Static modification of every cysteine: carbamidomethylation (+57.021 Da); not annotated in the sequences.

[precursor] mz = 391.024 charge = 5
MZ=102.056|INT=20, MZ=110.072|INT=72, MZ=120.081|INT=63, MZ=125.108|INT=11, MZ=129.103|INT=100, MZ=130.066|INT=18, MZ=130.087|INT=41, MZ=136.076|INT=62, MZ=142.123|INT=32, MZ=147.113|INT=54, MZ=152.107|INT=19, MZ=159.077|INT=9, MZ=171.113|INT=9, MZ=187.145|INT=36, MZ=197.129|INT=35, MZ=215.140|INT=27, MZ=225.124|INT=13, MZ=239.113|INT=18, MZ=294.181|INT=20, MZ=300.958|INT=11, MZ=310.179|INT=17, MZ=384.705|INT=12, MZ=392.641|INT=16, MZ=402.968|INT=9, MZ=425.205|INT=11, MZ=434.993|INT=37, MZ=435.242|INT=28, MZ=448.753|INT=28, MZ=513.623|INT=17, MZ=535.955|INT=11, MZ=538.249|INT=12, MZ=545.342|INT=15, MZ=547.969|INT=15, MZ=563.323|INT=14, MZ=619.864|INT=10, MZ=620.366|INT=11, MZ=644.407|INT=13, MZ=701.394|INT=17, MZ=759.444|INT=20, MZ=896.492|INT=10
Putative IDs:
  LTPTHYLTKHDVERLK, probability 99%
Modifications: none
Elemental formula: C88H143N25O25
Calculated mass: 1950.0687 Da
Backbone bonds with an ion: 10 of 15
Protein: Dolichyl-diphosphooligosaccharide--protein glycosyltransferase subunit 2 (RPN2, P04844)
Protein positions: 23-38
Species: Homo sapiens
Residues the ladder does not order: L1-T2, P3-T4, T8-K9, E13-L15
Matched peaks: 147.113 (y1+), 545.342 (y4+), 644.407 (y5+), 759.444 (y6+), 896.492 (y7+), 448.753 (y7++), 563.323 (y9++), 619.864 (y10++), 701.394 (y11++), 513.623 (y12+++), 215.140 (b2+), 129.103 (y1-H2O+), 130.087 (y1-NH3+), 197.129 (b2-H2O+), 294.181 (b3-H2O+), 187.145 (a2+), 239.113 (int. TH), 102.056 (imm. E), 110.072 (imm. H), 136.076 (imm. Y), 620.366 (y10++ isotope)

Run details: This one is from Homo sapiens. Fragmented by HCD.